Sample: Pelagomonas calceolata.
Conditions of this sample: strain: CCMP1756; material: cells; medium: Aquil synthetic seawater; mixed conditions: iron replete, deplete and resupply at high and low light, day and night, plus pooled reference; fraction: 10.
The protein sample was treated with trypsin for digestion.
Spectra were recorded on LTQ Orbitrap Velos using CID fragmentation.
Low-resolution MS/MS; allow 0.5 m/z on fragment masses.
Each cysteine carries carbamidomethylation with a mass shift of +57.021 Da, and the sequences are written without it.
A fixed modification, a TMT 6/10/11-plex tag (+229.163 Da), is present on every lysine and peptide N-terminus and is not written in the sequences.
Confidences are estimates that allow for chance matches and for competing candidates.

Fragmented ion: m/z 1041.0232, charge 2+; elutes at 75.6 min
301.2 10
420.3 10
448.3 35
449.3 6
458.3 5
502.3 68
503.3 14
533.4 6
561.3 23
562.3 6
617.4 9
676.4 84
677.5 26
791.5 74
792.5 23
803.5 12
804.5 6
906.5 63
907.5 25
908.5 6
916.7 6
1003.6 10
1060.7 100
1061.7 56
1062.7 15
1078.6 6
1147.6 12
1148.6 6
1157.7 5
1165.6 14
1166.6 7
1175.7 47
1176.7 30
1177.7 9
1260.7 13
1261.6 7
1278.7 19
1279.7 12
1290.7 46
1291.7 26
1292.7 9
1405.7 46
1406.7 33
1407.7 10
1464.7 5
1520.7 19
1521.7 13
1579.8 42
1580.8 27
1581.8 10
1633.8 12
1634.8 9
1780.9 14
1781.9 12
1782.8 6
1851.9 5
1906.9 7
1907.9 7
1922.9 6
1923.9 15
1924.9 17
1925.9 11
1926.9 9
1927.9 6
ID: AFLDDDDGSIWDTLLR (prob. 0.99)
Mods: only the fixed ones | Elemental formula: C90[13C]4H142N21[15N]O31 | Theoretical neutral mass: 2080.0316 Da | Backbone bonds with an ion: 13 of 15 | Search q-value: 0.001 | Neutral mass: 2080.032 Da | Stretches of unproven order: T13-L15
Labelled peaks: 502.3 -> y4 | 617.4 -> y5 | 803.5 -> y6 | 916.7 -> y7 | 1003.6 -> y8 | 1060.7 -> y9 | 1175.7 -> y10 | 1290.7 -> y11 | 1405.7 -> y12 | 1520.7 -> y13 | 1633.8 -> y14 | 1780.9 -> y15 | 301.2 -> b1 | 448.3 -> b2 | 561.3 -> b3 | 676.4 -> b4 | 791.5 -> b5 | 906.5 -> b6 | 1078.6 -> b8 | 1165.6 -> b9 | 1278.7 -> b10 | 1464.7 -> b11 | 1579.8 -> b12 | 1906.9 -> b15 | 1157.7 -> y10-H2O | 1147.6 -> b9-H2O | 1260.7 -> b10-H2O | 420.3 -> a2 | 533.4 -> a3 | 449.3 -> b2 13C | 503.3 -> y4 13C | 562.3 -> b3 13C | 677.5 -> b4 13C | 792.5 -> b5 13C | 804.5 -> y6 13C | 907.5 -> b6 13C | 1061.7 -> y9 13C | 1148.6 -> b9-H2O 13C | 1166.6 -> b9 13C | 1176.7 -> y10 13C | 1279.7 -> b10 13C | 1291.7 -> y11 13C | 1406.7 -> y12 13C | 1521.7 -> y13 13C | 1580.8 -> b12 13C | 1634.8 -> y14 13C | 1781.9 -> y15 13C | 1907.9 -> b15 13C